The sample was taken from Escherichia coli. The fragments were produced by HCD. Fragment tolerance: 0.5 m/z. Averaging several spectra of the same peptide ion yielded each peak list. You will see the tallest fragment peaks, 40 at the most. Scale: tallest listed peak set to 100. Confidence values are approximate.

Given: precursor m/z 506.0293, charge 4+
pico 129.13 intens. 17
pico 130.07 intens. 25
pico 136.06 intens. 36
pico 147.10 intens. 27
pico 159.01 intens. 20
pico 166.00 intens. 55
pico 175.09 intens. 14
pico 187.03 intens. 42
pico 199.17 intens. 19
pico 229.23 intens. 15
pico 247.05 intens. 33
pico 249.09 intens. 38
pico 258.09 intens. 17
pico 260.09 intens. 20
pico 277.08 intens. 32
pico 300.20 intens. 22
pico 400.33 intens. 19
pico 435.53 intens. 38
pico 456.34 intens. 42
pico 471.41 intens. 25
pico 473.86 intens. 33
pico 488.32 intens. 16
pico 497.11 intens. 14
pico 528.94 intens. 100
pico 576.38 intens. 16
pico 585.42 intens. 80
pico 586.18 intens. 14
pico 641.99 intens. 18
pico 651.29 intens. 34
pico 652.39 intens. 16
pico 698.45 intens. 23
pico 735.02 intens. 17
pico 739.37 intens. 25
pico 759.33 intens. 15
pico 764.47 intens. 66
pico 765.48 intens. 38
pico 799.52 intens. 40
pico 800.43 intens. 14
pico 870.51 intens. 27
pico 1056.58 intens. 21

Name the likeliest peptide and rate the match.
- LYFEGELIDAATNKPVIK - near certain, 99%

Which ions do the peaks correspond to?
[(147.10, "y1"), (260.09, "y2"), (456.34, "y4"), (698.45, "y6"), (799.52, "y7"), (400.33, "y7++"), (870.51, "y8"), (471.41, "y9++"), (1056.58, "y10"), (528.94, "y10++"), (585.42, "y11++"), (641.99, "y12++"), (735.02, "y14++"), (277.08, "b2"), (739.37, "b6"), (129.13, "y1-H2O"), (130.07, "y1-NH3"), (249.09, "a2"), (576.38, "b10++ or y11-H2O++"), (136.06, "imm Y"), (800.43, "y7 isotope")]